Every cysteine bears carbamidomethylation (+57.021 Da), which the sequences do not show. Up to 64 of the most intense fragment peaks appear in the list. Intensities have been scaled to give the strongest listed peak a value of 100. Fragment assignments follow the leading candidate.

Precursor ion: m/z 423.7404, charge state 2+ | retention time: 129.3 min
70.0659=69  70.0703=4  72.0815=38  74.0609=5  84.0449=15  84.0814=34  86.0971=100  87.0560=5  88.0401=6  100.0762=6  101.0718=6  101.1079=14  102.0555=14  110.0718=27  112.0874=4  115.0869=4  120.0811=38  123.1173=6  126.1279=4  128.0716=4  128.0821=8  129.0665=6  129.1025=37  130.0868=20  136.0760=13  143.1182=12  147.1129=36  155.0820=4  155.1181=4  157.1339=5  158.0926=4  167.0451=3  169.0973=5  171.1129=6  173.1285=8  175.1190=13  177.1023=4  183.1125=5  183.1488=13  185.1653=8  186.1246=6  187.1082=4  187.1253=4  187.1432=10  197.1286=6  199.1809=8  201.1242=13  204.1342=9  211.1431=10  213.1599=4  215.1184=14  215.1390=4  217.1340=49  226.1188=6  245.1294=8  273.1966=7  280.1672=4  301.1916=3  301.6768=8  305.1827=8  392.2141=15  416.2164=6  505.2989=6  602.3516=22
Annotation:
- imm. P, 70.0659
- imm. T, 74.0609
- imm. K-17, 84.0814
- imm. L/I, 86.0971
- imm. K, 101.1079
- imm. F, 120.0811
- y1-18, 129.1025
- y1-17, 130.0868
- y1, 147.1129
- int(LS-28), 173.1285
- int(LS-18), 183.1125
- int(PL-28), 183.1488
- y2-18, 186.1246
- y2-17, 187.1082
- int(LS), 201.1242
- y2, 204.1342
- int(PL), 211.1431
- a2, 217.1340
- b2, 245.1294
- y6^2+, 301.6768
- y3, 305.1827
- y4, 392.2141
- y5, 505.2989
- y6, 602.3516
Interpretation: PFPLSTGK
Est. probability: 0.99
Modified residues: none | Formula: C40H63N9O11 | Calculated monoisotopic mass: 845.4647 Da | Intensity explained: 63% | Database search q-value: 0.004 | Organism: Caenorhabditis elegans

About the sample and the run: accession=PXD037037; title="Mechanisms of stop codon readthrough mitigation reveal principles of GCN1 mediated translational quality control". Species listed for the study: Caenorhabditis elegans and Homo sapiens. The protease used was trypsin. Instrument: Q Exactive HF, HCD.